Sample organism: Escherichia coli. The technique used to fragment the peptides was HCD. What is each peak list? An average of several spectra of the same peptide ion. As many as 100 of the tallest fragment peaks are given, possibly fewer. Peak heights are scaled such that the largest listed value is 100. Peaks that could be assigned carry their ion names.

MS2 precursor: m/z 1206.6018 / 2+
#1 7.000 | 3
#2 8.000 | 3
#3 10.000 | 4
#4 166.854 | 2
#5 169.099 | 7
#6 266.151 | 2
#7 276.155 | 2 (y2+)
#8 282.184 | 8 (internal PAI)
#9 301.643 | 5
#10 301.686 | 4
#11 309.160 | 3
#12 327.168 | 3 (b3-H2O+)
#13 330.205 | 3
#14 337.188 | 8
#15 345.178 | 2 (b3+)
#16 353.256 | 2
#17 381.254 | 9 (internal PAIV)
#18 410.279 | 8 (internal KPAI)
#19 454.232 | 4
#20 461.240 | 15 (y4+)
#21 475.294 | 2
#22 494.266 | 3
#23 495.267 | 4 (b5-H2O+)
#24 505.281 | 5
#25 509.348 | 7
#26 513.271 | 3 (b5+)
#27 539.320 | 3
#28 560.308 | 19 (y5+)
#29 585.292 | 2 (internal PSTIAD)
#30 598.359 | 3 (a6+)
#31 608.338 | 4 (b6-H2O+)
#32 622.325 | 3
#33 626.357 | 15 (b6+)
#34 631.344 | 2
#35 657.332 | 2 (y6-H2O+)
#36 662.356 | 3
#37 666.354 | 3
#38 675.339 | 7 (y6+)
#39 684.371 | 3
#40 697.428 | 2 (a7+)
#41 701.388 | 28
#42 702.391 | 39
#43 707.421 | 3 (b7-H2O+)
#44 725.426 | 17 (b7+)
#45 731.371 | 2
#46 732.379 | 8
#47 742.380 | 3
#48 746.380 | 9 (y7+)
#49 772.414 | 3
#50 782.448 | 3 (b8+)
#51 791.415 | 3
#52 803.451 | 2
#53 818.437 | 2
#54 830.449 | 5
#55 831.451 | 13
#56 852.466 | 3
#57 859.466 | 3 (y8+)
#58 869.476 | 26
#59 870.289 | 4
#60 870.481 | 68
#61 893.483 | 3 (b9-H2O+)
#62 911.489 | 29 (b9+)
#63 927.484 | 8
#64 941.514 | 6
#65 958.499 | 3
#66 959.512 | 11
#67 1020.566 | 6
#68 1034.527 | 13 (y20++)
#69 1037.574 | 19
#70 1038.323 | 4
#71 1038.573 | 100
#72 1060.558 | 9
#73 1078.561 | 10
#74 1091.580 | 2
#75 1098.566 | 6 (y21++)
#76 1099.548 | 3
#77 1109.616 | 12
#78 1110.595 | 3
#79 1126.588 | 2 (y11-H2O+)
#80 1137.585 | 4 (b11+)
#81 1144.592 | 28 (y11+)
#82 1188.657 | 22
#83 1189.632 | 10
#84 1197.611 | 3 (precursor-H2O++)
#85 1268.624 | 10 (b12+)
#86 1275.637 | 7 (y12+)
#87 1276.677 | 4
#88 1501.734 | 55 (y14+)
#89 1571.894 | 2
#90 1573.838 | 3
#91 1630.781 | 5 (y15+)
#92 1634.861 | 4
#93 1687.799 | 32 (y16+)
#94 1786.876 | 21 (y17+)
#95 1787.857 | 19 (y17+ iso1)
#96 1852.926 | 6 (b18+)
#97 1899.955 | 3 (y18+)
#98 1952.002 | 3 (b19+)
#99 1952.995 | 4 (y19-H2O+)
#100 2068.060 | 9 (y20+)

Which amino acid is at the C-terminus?
Lysine, symbol K.

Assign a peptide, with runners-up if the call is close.
SEKPAIVGEPEMPSTIADVGQEK 0.99

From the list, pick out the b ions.
b3, b5, b6, b7, b8, b9, b11, b12, b18 and b19.

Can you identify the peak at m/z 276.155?
The ion observed at m/z 276.155 is y2+. It represents the last 2 residues (EK), charge 1+.